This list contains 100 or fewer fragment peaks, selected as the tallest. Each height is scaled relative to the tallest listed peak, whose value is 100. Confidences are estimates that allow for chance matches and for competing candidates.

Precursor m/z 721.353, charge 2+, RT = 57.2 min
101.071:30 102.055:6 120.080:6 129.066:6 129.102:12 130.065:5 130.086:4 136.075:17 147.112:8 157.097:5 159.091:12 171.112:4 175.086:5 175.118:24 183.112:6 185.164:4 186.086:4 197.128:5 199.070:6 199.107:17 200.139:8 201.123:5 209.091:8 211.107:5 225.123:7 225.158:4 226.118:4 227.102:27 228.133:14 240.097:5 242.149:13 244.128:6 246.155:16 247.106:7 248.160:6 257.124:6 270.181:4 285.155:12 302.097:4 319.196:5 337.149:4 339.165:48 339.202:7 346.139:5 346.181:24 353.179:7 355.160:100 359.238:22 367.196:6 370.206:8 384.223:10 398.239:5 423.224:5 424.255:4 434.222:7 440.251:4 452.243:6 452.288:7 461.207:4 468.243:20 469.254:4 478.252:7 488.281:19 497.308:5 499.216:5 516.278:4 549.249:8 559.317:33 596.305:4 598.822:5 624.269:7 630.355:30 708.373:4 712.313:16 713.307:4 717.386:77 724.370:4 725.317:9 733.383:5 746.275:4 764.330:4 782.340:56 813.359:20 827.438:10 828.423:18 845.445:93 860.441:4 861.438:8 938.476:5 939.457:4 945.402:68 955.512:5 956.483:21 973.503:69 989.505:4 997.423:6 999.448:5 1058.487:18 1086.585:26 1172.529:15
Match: VGLNLYGTYDGNR [99%]
Mods: none
Elemental formula: C63H96N18O21
Monoisotopic mass: 1440.6997 Da
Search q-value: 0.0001
Taxon: Vibrio cholerae
Order not fixed by the main ion series: V1-G2, G11-N12
Fragment ions:
a2: 129.102
imm Y: 136.075
b2: 157.097
y1: 175.118
b3: 270.181
internal GLN: 285.155
y3: 346.181
b4-NH3: 367.196
b4: 384.223
internal GLNL: 398.239
y4: 461.207
b5: 497.308
y5: 624.269
b7: 717.386
y6: 725.317
y7-H2O: 764.330
y7: 782.340
y8: 945.402
y9: 1058.487
y10: 1172.529

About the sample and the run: Sample origin: Vibrio cholerae O1 biovar El Tor str. N16961. Recorded for this sample: material: cell lysate immunoprecipitate; genotype: wild type with SPA-tagged vcdP over-expression plasmid; treatment: anti-FLAG pull-down; medium: LB; time: mid-log phase. Protease: trypsin. Instrument: Q Exactive Plus; fragmentation: HCD.